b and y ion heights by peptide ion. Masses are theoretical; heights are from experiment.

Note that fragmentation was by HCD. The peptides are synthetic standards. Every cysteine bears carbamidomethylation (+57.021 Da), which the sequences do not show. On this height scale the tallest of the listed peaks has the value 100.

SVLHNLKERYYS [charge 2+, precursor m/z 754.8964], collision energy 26
    187.108 14 <b2+>
    300.192 6 <b3+>
    437.251 26 <b4+>
    536.775 5 <y8++>
    539.312 15 <b9++>
    551.294 21 <b5+>
    588.278 15 <y4+>
    605.304 96 <y9++>
    620.844 40 <b10++>
    661.846 84 <y10++>
    664.378 15 <b6+>
    702.375 100 <b11++>
    711.380 15 <y11++>
    717.320 16 <y5+>
    792.473 8 <b7+>
    845.415 21 <y6+>
    921.515 5 <b8+>
    958.499 20 <y7+>
    1072.542 47 <y8+>
    1209.601 25 <y9+>

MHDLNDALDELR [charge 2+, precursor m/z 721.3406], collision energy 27
    175.119 6 <y1+>
    269.107 86 <b2+>
    288.203 13 <y2+>
    384.134 34 <b3+>
    417.246 13 <y3+>
    497.218 12 <b4+>
    532.273 8 <y4+>
    611.261 5 <b5+>
    645.357 7 <y5+>
    655.820 81 <y11++>
    716.394 21 <y6+>
    726.288 8 <b6+>
    797.325 4 <b7+>
    831.421 14 <y7+>
    910.409 4 <b8+>
    945.464 32 <y8+>
    1025.436 5 <b9+>
    1058.548 29 <y9+>
    1154.478 5 <b10+>
    1173.575 100 <y10+>
    1267.562 2 <b11+>
    1310.634 5 <y11+>

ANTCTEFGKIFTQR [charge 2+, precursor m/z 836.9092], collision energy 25
    175.119 22 <y1+>
    186.087 15 <b2+>
    287.135 17 <b3+>
    303.178 13 <y2+>
    404.225 27 <y3+>
    447.166 7 <b4+>
    548.213 5 <b5+>
    551.294 60 <y4+>
    613.830 13 <y10++>
    664.378 47 <y5+>
    677.256 13 <b6+>
    693.845 31 <y11++>
    744.369 100 <y12++>
    792.473 17 <y6+>
    801.391 29 <y13++>
    824.324 9 <b7+>
    849.494 82 <y7+>
    881.346 5 <b8+>
    996.562 65 <y8+>
    1009.441 7 <b9+>
    1122.525 28 <b10+>
    1125.605 39 <y9+>
    1226.653 40 <y10+>
    1269.593 10 <b11+>
    1370.641 3 <b12+>
    1386.683 17 <y11+>
    1487.731 10 <y12+>
    1498.699 5 <b13+>

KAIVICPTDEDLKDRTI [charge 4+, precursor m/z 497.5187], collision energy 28
    132.102 2 <y1+>
    263.192 2 <b5++>
    313.223 5 <b3+>
    343.207 1 <b6++>
    373.232 9 <y6++>
    389.251 2 <y3+>
    412.292 28 <b4+>
    434.889 10 <y11+++>
    488.233 5 <y12+++>
    495.267 2 <y8++>
    504.278 5 <y4+>
    525.376 45 <b5+>
    552.780 7 <y9++>
    603.304 12 <y10++>
    632.373 4 <y5+>
    651.830 100 <y11++>
    685.407 4 <b6+>
    731.846 7 <y12++>
    745.457 2 <y6+>
    860.484 2 <y7+>
    1104.553 2 <y9+>
    1205.601 1 <y10+>

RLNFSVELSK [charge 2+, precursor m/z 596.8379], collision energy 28
    147.113 29 <y1+>
    234.145 55 <y2+>
    309.672 3 <b5++>
    347.229 27 <y3+>
    384.235 2 <b3+>
    423.727 12 <b7++>
    476.271 10 <y4+>
    480.269 3 <b8++>
    523.785 4 <b9++>
    531.304 4 <b4+>
    575.340 3 <y5+>
    618.336 10 <b5+>
    662.372 3 <y6+>
    717.404 29 <b6+>
    846.447 100 <b7+>
    923.483 2 <y8+>
    959.531 60 <b8+>
    1036.567 2 <y9+>
    1046.563 41 <b9+>

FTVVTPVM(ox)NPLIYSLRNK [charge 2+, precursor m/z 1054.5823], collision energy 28
    249.123 17 <b2+>
    348.192 26 <b3+>
    417.257 6 <y3+>
    447.260 26 <b4+>
    548.308 23 <b5+>
    617.373 20 <y5+>
    682.871 6 <y11++>
    780.436 31 <y6+>
    780.932 100 <y13++>
    831.456 49 <y14++>
    880.990 20 <y15++>
    891.464 3 <b8+>
    893.520 9 <y7+>
    930.524 14 <y16++>
    1005.507 6 <b9+>
    1103.657 23 <y9+>
    1217.700 14 <y10+>
    1364.735 11 <y11+>
    1463.804 3 <y12+>
    1560.857 94 <y13+>
    1661.904 37 <y14+>
    1760.973 6 <y15+>

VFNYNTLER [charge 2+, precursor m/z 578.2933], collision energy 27
    175.119 6 <y1+>
    247.144 32 <b2+>
    304.162 5 <y2+>
    361.187 13 <b3+>
    417.246 5 <y3+>
    455.225 3 <y7++>
    518.293 11 <y4+>
    524.250 2 <b4+>
    528.759 10 <y8++>
    632.336 30 <y5+>
    795.400 34 <y6+>
    909.442 100 <y7+>
    1056.511 16 <y8+>

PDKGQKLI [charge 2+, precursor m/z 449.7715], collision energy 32
    132.102 29 <y1+>
    213.087 41 <b2+>
    245.186 29 <y2+>
    327.682 37 <b6++>
    341.182 19 <b3+>
    343.732 16 <y6++>
    373.281 14 <y3+>
    384.224 100 <b7++>
    398.203 8 <b4+>
    401.245 11 <y7++>
    526.262 32 <b5+>
    558.361 15 <y5+>
    654.357 42 <b6+>
    686.456 40 <y6+>
    767.441 15 <b7+>
    801.483 42 <y7+>